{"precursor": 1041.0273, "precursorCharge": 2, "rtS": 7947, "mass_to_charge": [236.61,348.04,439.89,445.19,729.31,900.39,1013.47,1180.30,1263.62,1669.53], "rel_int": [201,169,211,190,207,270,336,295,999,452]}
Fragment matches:
y(8): 900.39
y(9) +L: 1013.47
y(11) +HL: 1263.62
b(4): 445.19
Candidates, best first:
1) TVEDLFIHLLSDTYSAEK	uncertain, 60%

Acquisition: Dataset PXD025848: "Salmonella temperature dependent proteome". The sample under study is from Salmonella enterica subsp. enterica serovar Typhimurium str. 14028S. Conditions of this sample: strain: 14028s (NCTC 12023); genotype: wild type; material: whole cell lysate; treatment: growth temperature 20 °C; medium: LB medium. For digestion, trypsin was used. Tandem mass spectra were obtained on Q Exactive.